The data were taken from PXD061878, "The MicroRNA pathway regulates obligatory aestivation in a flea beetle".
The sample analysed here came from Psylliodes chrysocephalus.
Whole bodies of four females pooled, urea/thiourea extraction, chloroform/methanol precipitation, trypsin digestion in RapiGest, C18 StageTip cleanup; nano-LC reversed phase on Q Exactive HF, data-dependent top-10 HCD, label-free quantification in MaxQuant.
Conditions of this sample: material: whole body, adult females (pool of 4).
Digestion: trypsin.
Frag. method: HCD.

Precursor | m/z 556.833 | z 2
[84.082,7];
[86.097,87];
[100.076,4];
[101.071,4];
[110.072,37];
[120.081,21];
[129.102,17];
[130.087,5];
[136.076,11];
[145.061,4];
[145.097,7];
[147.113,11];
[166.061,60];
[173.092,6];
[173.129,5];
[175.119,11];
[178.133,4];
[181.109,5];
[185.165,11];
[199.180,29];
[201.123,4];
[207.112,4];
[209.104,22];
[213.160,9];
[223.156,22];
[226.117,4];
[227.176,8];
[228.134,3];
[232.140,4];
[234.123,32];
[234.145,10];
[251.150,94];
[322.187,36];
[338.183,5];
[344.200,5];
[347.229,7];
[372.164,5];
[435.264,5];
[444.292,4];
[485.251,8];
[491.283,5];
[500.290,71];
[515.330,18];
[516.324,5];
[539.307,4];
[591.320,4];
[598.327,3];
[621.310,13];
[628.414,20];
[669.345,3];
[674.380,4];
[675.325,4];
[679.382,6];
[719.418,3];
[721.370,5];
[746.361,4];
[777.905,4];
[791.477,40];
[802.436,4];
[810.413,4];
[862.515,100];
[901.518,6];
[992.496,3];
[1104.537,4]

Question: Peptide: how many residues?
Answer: It has 10 residues.

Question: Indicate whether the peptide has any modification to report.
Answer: No, nothing to report.

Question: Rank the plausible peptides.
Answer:
1) IHAYIAVLGR (0.99)

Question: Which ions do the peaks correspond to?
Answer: 86.097 immonium L/I | 110.072 immonium H | 136.076 immonium Y | 175.119 y1 | 181.109 internal HA-CO | 185.165 internal VL-CO | 209.104 internal HA | 213.160 internal VL | 223.156 a2 | 232.140 y2 | 251.150 b2 | 322.187 b3 | 372.164 internal HAY | 444.292 y4 | 485.251 b4 | 500.290 y9^2 | 515.330 y5 | 628.414 y6 | 791.477 y7 | 862.515 y8